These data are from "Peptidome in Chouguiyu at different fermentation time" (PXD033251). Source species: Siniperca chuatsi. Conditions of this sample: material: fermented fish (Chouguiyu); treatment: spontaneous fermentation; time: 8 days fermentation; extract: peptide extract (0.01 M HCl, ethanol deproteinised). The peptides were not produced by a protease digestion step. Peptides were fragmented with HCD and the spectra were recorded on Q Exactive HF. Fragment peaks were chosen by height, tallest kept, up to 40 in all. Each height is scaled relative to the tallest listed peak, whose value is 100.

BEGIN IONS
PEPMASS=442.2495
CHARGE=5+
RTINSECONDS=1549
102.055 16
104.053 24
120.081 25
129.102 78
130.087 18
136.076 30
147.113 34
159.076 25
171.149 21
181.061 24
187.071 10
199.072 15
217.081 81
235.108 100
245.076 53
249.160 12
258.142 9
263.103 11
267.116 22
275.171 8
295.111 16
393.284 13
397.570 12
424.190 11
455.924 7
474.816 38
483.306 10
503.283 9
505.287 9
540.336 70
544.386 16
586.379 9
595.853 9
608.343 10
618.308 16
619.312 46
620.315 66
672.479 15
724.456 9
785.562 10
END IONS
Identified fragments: Imm-E (102.055) | Imm-M (104.053) | y1-H2O (129.102) | y1-NH3 (130.087) | Imm-Y (136.076) | y1 (147.113) | a2 (171.149) | y7^3 (249.160) | y13^3 (483.306) | y11^2 (586.379) | y16^3 (608.343) | y13^2 (724.456)
Best hit: VVDADEMYLKGKLVKKEGGK
Probability: 90%
Chemical formula: C98H167N25O30S; Calculated mass: 2206.2031 Da; Precursor mass error: +3.6 ppm; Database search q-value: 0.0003; Precursor neutral mass: 2206.211 Da; Order not fixed by the main ion series: V1-A4, D5-M7, Y8-L9, K10-L13, V14-G19